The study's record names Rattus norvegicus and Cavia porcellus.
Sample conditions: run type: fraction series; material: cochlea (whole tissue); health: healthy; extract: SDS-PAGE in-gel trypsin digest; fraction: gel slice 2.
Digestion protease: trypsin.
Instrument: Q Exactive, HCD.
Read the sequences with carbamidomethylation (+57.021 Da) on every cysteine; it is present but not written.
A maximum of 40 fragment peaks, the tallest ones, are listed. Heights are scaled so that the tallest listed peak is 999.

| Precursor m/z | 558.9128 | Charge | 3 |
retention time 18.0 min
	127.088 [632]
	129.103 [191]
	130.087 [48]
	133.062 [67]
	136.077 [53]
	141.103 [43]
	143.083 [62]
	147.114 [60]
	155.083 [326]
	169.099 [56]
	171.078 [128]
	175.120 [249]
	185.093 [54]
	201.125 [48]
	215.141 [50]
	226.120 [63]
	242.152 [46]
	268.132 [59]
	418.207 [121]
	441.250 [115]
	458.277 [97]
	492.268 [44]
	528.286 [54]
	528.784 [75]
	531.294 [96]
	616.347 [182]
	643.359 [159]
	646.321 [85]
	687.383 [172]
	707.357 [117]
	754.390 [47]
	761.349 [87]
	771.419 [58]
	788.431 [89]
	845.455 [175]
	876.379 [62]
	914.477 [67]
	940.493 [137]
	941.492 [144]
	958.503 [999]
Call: DCNKPSPDDDIQDR, 0.90
Modifications: only the fixed ones
Molecular formula: C65H103N21O29S
Precursor mass error: +12.8 ppm
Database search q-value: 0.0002
From protein: Ceruloplasmin (Cp, P13635)
Protein positions: 355-368
Protein's organism: Rattus norvegicus
Annotated peaks: 175.120 -> y1 | 418.207 -> y3 | 531.294 -> y4 | 646.321 -> y5 | 761.349 -> y6 | 876.379 -> y7